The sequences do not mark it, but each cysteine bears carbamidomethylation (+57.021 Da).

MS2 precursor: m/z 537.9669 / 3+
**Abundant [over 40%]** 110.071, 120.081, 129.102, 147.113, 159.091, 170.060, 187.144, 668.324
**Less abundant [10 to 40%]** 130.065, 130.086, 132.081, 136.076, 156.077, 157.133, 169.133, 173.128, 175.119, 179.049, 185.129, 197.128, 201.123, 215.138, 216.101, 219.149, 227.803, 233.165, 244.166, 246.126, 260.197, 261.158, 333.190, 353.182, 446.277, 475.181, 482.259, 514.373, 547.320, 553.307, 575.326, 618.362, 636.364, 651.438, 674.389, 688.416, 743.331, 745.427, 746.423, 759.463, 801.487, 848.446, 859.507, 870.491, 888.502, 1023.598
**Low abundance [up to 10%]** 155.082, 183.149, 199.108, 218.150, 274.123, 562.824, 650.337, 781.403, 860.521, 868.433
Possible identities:
1. SGPVFTDSGIHIILR - 0.80
Measured neutral mass: 1610.879 Da
Ions assigned:
m/z 110.071: Imm-H
m/z 120.081: Imm-F
m/z 175.119: y1
m/z 446.277: y8-NH3^2+
m/z 514.373: y4
m/z 562.824: y10^2+
m/z 636.364: y11^2+
m/z 651.438: y5
m/z 1023.598: y9

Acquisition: The sample material stems from Mus musculus. Digested with trypsin. MS/MS on Orbitrap Exploris 480, fragmentation by HCD.